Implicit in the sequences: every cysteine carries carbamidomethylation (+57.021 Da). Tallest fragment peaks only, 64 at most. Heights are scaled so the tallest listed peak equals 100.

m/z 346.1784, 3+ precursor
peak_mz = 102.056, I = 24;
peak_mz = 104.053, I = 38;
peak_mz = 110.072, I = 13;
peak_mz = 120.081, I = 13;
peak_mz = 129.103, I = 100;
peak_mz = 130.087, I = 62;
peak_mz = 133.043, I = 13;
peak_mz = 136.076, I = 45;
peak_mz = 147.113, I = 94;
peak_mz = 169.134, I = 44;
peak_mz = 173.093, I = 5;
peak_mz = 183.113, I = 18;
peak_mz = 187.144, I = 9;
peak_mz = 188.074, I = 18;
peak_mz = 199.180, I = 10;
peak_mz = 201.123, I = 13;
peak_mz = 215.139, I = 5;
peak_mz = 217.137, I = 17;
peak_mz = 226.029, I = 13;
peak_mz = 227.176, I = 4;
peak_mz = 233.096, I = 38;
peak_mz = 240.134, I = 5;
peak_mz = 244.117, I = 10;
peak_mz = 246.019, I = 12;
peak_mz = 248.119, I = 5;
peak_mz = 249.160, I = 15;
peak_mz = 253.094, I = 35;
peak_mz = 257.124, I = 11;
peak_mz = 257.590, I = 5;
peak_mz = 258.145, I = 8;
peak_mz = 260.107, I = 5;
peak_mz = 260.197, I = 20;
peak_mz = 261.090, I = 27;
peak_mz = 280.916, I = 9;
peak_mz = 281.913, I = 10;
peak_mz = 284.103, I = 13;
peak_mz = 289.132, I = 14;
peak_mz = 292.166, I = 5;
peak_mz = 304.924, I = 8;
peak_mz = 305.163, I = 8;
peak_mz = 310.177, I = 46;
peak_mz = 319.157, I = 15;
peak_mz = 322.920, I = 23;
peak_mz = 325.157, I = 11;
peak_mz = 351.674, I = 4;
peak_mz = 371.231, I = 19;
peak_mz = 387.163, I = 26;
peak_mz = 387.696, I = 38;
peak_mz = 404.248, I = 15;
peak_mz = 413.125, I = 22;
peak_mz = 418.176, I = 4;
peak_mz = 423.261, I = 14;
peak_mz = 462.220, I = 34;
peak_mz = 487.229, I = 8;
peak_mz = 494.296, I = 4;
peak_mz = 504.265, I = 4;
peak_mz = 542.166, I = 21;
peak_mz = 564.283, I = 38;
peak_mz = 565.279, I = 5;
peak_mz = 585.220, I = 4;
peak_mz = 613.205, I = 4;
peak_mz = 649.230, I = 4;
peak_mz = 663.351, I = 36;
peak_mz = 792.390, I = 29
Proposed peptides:
1. LMEVCKEK	confident, 99%
Mods: only the fixed ones
Precursor mass error: +3.9 ppm
Share of listed intensity explained: 44%
Cleavages seen: 6 of 7
Source protein: Eukaryotic translation initiation factor 3 subunit H (EIF3H, O15372)
Residues: 173-180
Taxon: Homo sapiens
Measured neutral mass: 1035.513 Da
Order not fixed by the main ion series: K6-E7
Assignments: 129.103 y1-H2O | 147.113 y1 | 130.087 y1-NH3 | 104.053 immonium M | 387.696 y6-H2O^2 | 564.283 y4 | 663.351 y5 | 462.220 y7^2 | 792.390 y6 | 102.056 immonium E | 217.137 a2 | 404.248 y3 | 133.043 immonium C(cam) | 258.145 y2-H2O | 418.176 internal CKE

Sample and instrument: The specimen is from Homo sapiens. Sample conditions: material: colorectal tissue, microdissected cells (FFPE); clinical group: adenoma. Protein digestion was performed with trypsin. Peptides were fragmented with HCD.